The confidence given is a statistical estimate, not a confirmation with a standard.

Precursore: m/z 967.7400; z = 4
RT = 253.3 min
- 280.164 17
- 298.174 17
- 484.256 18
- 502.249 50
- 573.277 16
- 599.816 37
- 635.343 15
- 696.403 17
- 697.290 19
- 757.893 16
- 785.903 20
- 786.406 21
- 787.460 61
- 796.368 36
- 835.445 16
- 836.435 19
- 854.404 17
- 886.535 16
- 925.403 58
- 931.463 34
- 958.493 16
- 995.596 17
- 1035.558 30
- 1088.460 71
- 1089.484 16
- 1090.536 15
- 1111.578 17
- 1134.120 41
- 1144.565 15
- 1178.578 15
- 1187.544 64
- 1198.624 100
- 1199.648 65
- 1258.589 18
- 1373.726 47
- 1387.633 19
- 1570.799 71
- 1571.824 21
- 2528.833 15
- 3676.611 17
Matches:
  EALDHMVEYVAQNTPVTWLVGPFAPGITEKAPEEK via the M+1 peak - fairly high
Formula: C176H268N42O54S; Explained intensity: 63%; Cleavages seen: 14 of 34; Protein: Perilipin-3 (PLIN3, O60664); Residues: 399-433; Organism: Homo sapiens; Precursor neutral mass: 3866.931 Da (M+1 peak); Residues whose order the peaks leave open: E1-M6, Q12-V16, T17-L19, G21-F23, P25-I27, T28-K30, P32-K35
Marked peaks: y11+ 1198.624; b9+ 1088.460; y15+ 1570.799; b10+ 1187.544; b8+ 925.403; y4+ 502.249; y11++ 599.816; b7+ 796.368; y8+ 931.463; y19++ 1035.558; y15++ isotope 786.406; y15++ 785.903; b6+ 697.290; b11+ 1258.589; int PVTW 484.256; int TPV 298.174; int TPV-H2O 280.164; int PVTWLV 696.403; y16++ 835.445; y5+ 573.277; b19-H2O++ 1090.536; y12++ 635.343

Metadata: The sample analysed here came from Homo sapiens. Recorded for this sample: material: colon mucosa biopsy (sigmoid); clinical group: ulcerative colitis (non-inflamed tissue); method: nanoLC C18, Q Exactive Plus, positive DDA, label-free. For digestion, trypsin was used. Fragment ions were generated by HCD.